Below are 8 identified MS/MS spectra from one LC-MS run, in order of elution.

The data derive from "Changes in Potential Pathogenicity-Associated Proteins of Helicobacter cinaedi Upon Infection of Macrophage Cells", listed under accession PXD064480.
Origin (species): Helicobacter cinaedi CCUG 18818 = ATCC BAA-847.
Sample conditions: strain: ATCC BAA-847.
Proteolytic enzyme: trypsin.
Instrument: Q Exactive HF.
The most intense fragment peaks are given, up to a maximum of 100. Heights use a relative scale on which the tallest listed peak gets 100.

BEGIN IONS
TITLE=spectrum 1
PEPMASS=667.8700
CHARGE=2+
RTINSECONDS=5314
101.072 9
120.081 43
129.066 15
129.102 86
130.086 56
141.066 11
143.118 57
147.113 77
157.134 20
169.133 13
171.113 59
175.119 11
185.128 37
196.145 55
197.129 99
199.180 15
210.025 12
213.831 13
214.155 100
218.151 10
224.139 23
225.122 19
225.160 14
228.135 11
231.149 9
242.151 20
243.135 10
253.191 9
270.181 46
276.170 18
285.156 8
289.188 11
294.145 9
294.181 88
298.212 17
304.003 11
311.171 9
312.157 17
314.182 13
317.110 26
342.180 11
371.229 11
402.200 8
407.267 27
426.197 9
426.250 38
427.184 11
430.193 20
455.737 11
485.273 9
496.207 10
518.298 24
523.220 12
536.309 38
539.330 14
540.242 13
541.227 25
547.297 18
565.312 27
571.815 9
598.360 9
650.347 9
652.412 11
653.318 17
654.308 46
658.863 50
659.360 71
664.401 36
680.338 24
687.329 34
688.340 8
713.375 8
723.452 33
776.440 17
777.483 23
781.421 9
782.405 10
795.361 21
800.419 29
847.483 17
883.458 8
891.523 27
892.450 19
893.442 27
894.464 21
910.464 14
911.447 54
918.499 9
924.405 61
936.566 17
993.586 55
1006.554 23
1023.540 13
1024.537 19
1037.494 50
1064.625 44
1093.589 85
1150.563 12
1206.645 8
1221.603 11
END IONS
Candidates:
1) QLSDNLKEIFK [99%]
Precursor mass error: +1.0 ppm
Residues the ladder does not order: Q1-L2
Ions assigned:
214.16	a2
294.18	y2
129.10	y1-H2O
1093.59	y9
147.11	y1
659.36	precursor-NH3^2+
130.09	y1-NH3
911.45	b8-NH3
658.86	precursor-H2O^2+
654.31	b6-NH3
120.08	imm. F
536.31	y4
664.40	y5
891.52	y7
407.27	y3
317.11	internal-SDN
541.23	b5-NH3
518.30	y4-H2O
1006.55	y8
777.48	y6
224.14	b2-H2O
242.15	b2
430.19	internal-LSDN
225.12	b2-NH3
1024.54	b9-NH3
547.30	y9^2+
276.17	y2-H2O
312.16	b3-NH3
653.32	b6-H2O
910.46	b8-H2O
540.24	b5-H2O
1023.54	b9-H2O
455.74	b8-H2O^2+
371.23	internal-LKE
427.18	b4-NH3
228.14	internal-NL
782.41	b7-NH3
243.14	internal-EI
101.07	a1
426.20	b4-H2O
781.42	b7-H2O
485.27	internal-NLKE
311.17	b3-H2O

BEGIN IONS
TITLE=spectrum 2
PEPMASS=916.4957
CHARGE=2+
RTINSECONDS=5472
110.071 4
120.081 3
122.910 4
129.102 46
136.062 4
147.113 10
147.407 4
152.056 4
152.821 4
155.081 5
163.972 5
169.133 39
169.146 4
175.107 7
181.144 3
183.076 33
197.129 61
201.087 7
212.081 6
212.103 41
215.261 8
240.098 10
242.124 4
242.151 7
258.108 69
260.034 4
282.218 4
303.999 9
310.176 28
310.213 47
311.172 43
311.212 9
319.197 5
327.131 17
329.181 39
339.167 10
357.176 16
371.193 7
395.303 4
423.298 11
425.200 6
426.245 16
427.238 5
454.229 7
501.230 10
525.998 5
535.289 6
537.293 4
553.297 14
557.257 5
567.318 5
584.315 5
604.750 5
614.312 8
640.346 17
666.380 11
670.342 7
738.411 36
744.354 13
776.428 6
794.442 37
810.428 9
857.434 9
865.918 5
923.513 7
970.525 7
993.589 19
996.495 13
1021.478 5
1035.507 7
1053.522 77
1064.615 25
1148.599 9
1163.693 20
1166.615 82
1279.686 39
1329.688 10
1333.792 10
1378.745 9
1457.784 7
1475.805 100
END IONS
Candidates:
1) EAGVPVILGSDGALKDYK [99%]
Precursor mass error: +2.2 ppm
Residues the ladder does not order: E1-A2, G12-A13
Ions assigned:
1475.81	y14
1166.62	b13
1053.52	y10
258.11	b3
197.13	internal-VP
310.21	internal-PVI
129.10	y1-H2O
1279.69	b14
329.18	a4
169.13	internal-VP-CO
794.44	y7
738.41	y14^2+
183.08	b2-H2O
310.18	y2
640.35	y12^2+
357.18	b4
553.30	b6
996.50	y9
666.38	b7
423.30	internal-PVIL
339.17	b4-H2O
240.10	b3-H2O
147.11	y1
1148.60	b13-H2O
1378.75	y13
1457.78	y14-H2O
923.51	b10
201.09	b2
454.23	b5
1035.51	y10-H2O
242.15	internal-GAL
535.29	b6-H2O
425.20	y3
776.43	y7-H2O

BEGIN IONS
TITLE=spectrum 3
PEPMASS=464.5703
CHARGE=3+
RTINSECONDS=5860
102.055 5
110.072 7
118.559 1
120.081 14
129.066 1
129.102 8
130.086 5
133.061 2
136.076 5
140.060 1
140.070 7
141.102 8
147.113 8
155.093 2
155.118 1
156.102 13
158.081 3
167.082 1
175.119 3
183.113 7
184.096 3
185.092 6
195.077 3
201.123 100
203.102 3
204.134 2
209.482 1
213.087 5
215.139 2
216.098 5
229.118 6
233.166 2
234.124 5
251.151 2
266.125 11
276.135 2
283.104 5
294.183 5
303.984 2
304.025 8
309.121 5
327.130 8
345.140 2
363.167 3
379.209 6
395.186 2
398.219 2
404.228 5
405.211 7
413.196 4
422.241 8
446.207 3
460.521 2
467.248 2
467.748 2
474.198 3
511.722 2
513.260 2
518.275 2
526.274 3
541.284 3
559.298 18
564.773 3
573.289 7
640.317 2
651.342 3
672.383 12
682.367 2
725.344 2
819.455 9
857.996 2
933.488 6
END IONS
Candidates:
1) DIETNFLHQFK [99%]
Precursor mass error: +0.7 ppm
Residues the ladder does not order: D1-I2, E3-T4
Ions assigned:
201.12	a2
559.30	y4
120.08	imm. F
672.38	y5
266.13	internal-HQ
819.46	y6
147.11	y1
129.10	y1-H2O
327.13	internal-ETN-H2O
422.24	y3
573.29	y9-H2O^2+
405.21	y3-NH3
110.07	imm. H
229.12	b2
933.49	y7
379.21	internal-LHQ
404.23	y3-H2O
294.18	y2
130.09	y1-NH3
216.10	internal-TN
102.06	imm. E
413.20	internal-HQF
526.27	internal-FLHQ
363.17	internal-TNF
467.75	y7^2+ 13C
467.25	y7^2+
251.15	internal-LH
398.22	internal-FLH
276.14	internal-QF
345.14	internal-ETN

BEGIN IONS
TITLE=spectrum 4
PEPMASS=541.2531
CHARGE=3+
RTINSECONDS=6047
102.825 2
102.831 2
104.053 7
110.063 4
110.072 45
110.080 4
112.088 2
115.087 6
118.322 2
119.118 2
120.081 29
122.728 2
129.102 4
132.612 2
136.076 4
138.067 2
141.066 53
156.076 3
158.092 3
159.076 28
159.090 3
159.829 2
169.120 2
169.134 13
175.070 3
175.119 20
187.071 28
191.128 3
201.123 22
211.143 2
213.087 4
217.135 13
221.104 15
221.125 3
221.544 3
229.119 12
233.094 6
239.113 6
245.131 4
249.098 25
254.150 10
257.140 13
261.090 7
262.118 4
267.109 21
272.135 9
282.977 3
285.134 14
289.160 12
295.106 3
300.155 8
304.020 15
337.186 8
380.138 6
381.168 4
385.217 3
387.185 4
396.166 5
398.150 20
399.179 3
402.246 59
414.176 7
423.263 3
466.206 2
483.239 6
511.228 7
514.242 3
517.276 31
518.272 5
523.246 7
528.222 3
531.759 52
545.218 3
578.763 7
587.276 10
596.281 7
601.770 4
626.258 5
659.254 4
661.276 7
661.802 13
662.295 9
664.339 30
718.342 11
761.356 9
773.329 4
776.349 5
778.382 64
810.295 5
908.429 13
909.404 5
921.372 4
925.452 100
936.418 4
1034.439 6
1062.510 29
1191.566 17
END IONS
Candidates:
1) ADLMEHFNFDINR [99%]
Precursor mass error: +1.2 ppm
Residues the ladder does not order: A1-D2
Ions assigned:
925.45	y7
778.38	y6
402.25	y3
531.76	y8^2+
110.07	imm. H
517.28	y4
664.34	y5
1062.51	y8
120.08	imm. F
187.07	b2
159.08	a2
249.10	internal-EH-H2O
201.12	internal-DL-CO
267.11	internal-EH
175.12	y1
398.15	internal-MEH
285.13	internal-HF
661.80	y10^2+
908.43	y7-NH3
217.14	internal-LM-CO
257.14	internal-HF-CO
229.12	internal-DL
289.16	y2
718.34	y11^2+
587.28	y9-H2O^2+
272.14	y2-NH3
761.36	y6-NH3
300.16	b3
523.25	y8-NH3^2+
414.18	internal-EHF
596.28	y9^2+
261.09	internal-ME
104.05	imm. M
239.11	internal-EH-CO
233.09	internal-ME-CO
380.14	internal-MEH-H2O
396.17	internal-EHF-H2O
245.13	internal-LM
262.12	internal-FN
528.22	internal-EHFN
385.22	y3-NH3
399.18	internal-HFN
545.22	internal-MEHF
158.09	y1-NH3
112.09	imm. R-NH3

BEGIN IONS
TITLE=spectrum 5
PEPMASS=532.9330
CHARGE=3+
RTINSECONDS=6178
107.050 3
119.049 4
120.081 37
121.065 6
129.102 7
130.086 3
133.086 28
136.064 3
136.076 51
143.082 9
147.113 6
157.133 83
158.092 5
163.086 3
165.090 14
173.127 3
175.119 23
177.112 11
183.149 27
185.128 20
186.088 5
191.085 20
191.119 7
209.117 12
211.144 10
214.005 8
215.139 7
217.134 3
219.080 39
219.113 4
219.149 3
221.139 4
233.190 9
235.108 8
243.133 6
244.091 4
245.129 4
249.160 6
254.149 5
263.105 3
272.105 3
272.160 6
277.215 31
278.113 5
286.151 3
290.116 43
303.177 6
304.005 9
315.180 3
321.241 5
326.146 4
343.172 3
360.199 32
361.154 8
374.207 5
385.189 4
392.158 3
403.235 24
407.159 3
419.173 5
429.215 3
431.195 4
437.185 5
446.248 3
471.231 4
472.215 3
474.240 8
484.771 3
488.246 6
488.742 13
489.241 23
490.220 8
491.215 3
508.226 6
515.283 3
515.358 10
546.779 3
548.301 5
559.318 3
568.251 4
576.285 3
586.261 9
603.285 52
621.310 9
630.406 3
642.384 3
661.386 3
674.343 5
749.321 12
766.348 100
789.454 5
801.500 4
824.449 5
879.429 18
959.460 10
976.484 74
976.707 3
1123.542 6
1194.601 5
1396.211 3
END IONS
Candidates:
1) AISMAFPIYNEGQR [99%]
Precursor mass error: +0.3 ppm
Residues the ladder does not order: A1-I2
Ions assigned:
766.35	y6
157.13	a2
976.48	y8
603.29	y5
136.08	imm. Y
290.12	internal-SMA
219.08	internal-SM
120.08	imm. F
360.20	y3
183.15	internal-PI-CO
175.12	y1
489.24	y4
185.13	b2
191.09	internal-SM-CO
879.43	y7
488.74	y8^2+
749.32	y6-NH3
211.14	internal-PI
959.46	y8-NH3
586.26	y5-NH3
621.31	b6
474.24	b5
191.12	internal-AF-CO
272.16	b3
1123.54	y9
488.25	internal-PIYN
303.18	y2
254.15	b3-H2O
437.19	internal-SMAF
1194.60	y10
186.09	internal-GQ
374.21	internal-PIY
278.11	internal-YN
158.09	y1-NH3
244.09	internal-NE
219.11	internal-AF
471.23	y4-H2O
245.13	internal-FP
385.19	b4-H2O
286.15	y2-NH3
407.16	internal-YNE
343.17	y3-NH3
472.22	y4-NH3
272.11	internal-SMA-H2O
217.13	internal-FP-CO

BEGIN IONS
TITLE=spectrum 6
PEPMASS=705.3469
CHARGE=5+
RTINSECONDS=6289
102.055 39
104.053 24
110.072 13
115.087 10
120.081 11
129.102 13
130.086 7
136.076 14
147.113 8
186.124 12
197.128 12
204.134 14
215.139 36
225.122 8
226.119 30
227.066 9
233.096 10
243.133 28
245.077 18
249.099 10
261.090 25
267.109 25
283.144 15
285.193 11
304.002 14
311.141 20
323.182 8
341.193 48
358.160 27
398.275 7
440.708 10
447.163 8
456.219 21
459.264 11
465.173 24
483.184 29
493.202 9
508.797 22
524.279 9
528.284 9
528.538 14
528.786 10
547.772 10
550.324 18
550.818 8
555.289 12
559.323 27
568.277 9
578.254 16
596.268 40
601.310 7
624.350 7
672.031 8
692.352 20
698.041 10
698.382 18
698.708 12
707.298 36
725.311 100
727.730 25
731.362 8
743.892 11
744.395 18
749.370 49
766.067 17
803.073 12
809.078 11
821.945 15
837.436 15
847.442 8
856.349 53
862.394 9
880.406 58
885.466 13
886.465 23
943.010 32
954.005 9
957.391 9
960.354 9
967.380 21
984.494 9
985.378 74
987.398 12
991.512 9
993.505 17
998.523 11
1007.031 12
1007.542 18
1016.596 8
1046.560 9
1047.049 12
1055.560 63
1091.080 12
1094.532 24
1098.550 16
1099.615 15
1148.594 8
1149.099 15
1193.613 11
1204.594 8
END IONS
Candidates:
1) EHSEIEMELEDAPQLERPPVVTIMGHVDHGK [99%]
Precursor mass error: +1.8 ppm
Residues the ladder does not order: E1-H2, S3-E4, P18-V20
Ions assigned:
725.31	b6
985.38	b8
1055.56	y19^2+
880.41	y8
856.35	b7
749.37	y7
341.19	y3
596.27	b5
102.06	a1
215.14	internal-TI
707.30	b12^2+
943.01	y17^2+
226.12	internal-PQ
483.18	b4
243.13	internal-EI
358.16	internal-LED
267.11	b2
261.09	internal-EM
727.73	y20^3+
1094.53	y10
465.17	b4-H2O
104.05	imm. M
886.47	y16^2+
967.38	b8-H2O
456.22	y4
692.35	y6
744.40	y14^2+ 13C
245.08	internal-ED
766.07	y21^3+
993.51	y9
578.25	b5-H2O
1149.10	y21^2+ 13C
821.95	y15^2+
204.13	y2
110.07	imm. H
129.10	y1-H2O
1047.05	y19-NH3^2+
1007.03	y18^2+
186.12	y2-H2O
555.29	y5
1091.08	y20^2+
197.13	internal-PV
998.52	y18-NH3^2+
743.89	y14^2+
1193.61	y11
809.08	y22^3+
440.71	y8^2+
233.10	internal-EM-CO
547.77	y10^2+
249.10	b2-H2O
957.39	a8
227.07	internal-ED-H2O
862.39	y8-H2O
1046.56	y19-H2O^2+
493.20	b8^2+
1204.59	y22-NH3^2+
147.11	y1
731.36	y7-H2O
225.12	internal-EI-H2O
1148.59	y21^2+
323.18	y3-H2O
130.09	y1-NH3

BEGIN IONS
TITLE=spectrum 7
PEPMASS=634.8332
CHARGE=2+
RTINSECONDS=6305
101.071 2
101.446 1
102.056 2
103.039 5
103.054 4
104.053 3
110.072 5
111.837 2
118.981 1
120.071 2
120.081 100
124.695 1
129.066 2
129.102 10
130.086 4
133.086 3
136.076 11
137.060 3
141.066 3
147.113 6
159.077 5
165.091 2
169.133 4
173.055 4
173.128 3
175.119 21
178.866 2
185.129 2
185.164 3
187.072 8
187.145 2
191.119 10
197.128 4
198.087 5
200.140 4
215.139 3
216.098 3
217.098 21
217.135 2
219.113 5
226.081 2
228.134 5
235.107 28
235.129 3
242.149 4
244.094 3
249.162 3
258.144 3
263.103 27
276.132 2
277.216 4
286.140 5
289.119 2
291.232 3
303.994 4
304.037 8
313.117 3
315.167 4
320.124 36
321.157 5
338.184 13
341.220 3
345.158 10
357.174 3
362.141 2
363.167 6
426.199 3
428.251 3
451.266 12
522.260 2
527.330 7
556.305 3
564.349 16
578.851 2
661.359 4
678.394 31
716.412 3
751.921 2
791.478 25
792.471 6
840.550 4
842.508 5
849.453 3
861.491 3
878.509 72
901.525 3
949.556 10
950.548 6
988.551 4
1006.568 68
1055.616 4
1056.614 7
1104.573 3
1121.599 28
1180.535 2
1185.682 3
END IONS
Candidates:
1) FDGASLNLLYR [99%]
Precursor mass error: -3.3 ppm
Residues the ladder does not order: none
Ions assigned:
120.08	imm. F
878.51	y7
1006.57	y9
320.12	b3
678.39	y5
1121.60	y10
235.11	a2
263.10	b2
791.48	y6
175.12	y1
564.35	y4
338.18	y2
451.27	y3
136.08	imm. Y
228.13	internal-LN
198.09	internal-GAS-H2O
321.16	y2-NH3
159.08	internal-AS
200.14	internal-LN-CO
173.06	internal-DG
315.17	internal-SLN
988.55	y9-H2O
1104.57	y10-NH3
244.09	internal-DGA
216.10	internal-GAS
341.22	internal-LNL
428.25	internal-SLNL
141.07	internal-AS-H2O
861.49	y7-NH3
129.07	internal-GA
101.07	internal-GA-CO

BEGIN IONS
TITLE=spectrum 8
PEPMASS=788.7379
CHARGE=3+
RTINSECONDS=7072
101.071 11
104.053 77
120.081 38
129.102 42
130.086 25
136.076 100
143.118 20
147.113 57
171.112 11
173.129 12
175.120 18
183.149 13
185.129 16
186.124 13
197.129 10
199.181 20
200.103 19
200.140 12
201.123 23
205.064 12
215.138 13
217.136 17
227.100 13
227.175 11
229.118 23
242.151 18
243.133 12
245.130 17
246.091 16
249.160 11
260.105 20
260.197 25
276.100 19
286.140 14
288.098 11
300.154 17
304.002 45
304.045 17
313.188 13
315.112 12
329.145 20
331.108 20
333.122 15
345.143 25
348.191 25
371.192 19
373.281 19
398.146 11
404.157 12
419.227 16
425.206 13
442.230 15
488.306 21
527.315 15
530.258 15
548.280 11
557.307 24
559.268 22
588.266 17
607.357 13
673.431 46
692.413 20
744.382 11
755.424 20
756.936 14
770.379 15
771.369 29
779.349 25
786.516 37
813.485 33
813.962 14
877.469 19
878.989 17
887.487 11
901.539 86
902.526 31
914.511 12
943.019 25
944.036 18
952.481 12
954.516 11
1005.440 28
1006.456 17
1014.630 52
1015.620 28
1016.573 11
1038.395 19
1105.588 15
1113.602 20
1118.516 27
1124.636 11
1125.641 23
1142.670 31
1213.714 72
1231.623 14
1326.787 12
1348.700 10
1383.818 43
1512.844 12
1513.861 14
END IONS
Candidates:
1) GGMSM[+15.9949]GAMLEGLAQIDIGKDLLK [98%]
Precursor mass error: +0.8 ppm
Residues the ladder does not order: G1-M3, G18-K19
Ions assigned:
901.54	y8
104.05	imm. M
1213.71	y11
147.11	y1
1014.63	y9
673.43	y6
1383.82	y13
129.10	y1-H2O
786.52	y7
813.49	y15^2+
1142.67	y10
130.09	y1-NH3
943.02	y18^2+
260.20	y2
1125.64	y10-NH3
488.31	y4
260.11	internal-GAM
692.41	y13^2+
373.28	y3
371.19	internal-EGLA
276.10	internal-GMS
1038.40	b11
242.15	internal-GLA
300.15	internal-LEG
878.99	y16^2+
246.09	b3
333.12	b4
286.14	internal-DIG
756.94	y14^2+
313.19	internal-LAQ
607.36	y11^2+
1512.84	y14
315.11	b4-H2O
914.51	y17^2+
1326.79	y12
101.07	imm. Q